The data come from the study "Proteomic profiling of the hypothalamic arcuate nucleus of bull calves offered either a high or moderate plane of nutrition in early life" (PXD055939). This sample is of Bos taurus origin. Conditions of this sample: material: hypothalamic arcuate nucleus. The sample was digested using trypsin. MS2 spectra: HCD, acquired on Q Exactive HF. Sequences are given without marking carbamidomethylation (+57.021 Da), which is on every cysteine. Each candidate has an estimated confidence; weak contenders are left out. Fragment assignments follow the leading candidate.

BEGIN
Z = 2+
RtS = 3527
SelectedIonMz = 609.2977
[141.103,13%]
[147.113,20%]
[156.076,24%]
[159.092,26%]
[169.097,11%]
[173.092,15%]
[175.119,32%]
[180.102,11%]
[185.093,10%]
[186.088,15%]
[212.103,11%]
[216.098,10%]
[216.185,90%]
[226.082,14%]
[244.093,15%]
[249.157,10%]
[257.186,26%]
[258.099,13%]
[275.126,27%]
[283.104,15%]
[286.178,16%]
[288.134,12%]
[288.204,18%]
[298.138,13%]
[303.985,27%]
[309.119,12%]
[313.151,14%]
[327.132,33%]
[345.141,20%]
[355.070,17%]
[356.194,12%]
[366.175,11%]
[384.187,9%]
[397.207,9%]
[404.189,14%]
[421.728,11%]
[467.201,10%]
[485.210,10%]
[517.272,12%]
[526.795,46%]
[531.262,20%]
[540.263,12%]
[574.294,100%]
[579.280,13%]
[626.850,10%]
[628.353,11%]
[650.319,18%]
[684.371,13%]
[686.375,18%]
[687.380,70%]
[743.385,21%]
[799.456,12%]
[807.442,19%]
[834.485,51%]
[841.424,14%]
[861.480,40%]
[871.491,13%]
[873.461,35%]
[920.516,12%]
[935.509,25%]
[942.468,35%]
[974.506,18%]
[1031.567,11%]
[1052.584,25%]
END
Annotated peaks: 175.119 is y1+, 404.189 is y3+, 517.272 is y4+, 574.294 is y5+, 687.380 is y6+, 873.461 is y7+, 974.506 is y8+, 244.093 is b2+, 345.141 is b3+, 226.082 is b2-H2O+, 327.132 is b3-H2O+, 216.098 is a2+, 159.092 is imm W
Likeliest peptide: ENTWIGLNDR
Match confidence: confident
Next best: none
Mods: none
Chemical formula: C52H80N16O18
Monoisotopic mass: 1216.5836 Da
Cleavages seen: 7 of 9
Source protein: Neurocan core protein (NCAN, F1N2Y8)
Position in protein: 1167-1176
Organism: Bos taurus